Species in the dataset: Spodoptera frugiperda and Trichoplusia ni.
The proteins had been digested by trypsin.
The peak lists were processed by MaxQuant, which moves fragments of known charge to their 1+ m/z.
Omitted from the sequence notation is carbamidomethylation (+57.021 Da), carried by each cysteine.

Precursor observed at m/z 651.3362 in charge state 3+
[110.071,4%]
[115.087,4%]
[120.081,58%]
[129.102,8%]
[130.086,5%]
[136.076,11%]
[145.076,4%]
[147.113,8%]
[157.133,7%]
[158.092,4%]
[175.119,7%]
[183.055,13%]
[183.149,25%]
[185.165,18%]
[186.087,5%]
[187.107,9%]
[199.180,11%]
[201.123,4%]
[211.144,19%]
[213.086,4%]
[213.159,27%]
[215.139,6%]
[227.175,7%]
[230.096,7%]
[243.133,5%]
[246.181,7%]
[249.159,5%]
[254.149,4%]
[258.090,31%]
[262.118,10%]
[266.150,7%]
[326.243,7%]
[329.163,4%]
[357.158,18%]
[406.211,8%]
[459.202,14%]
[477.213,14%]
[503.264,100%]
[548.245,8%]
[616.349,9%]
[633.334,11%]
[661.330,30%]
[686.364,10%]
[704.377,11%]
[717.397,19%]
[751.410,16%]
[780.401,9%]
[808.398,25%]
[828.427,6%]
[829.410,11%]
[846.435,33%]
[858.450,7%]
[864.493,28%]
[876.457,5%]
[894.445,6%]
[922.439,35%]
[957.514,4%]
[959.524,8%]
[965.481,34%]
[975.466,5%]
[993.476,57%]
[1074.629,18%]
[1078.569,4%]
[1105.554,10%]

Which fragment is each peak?
- 120.081: imm F
- 129.102: y1-H2O
- 130.086: y1-NH3
- 147.113: y1
- 158.092: internal-NA-CO
- 183.149: internal-LP-CO
- 186.087: internal-NA
- 211.144: internal-LP
- 215.139: internal-TL
- 230.096: internal-PC-CO
- 243.133: internal-IE
- 246.181: y2
- 258.090: internal-PC
- 262.118: internal-FN
- 357.158: internal-PCV
- 406.211: y3
- 503.264: y4
- 548.245: b4
- 616.349: y5
- 633.334: a5
- 661.330: b5
- 717.397: y6
- 780.401: a6
- 808.398: b6
- 828.427: y7-H2O
- 829.410: y7-NH3
- 846.435: y7
- 894.445: b15-H2O^2+
- 922.439: b7
- 959.524: y8
- 965.481: a8
- 975.466: b8-H2O
- 993.476: b8

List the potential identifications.
ERDFLFNAIETLPCVK
Conf.: 99%

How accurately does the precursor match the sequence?
The expected m/z is 651.3364, making the error -0.3 ppm.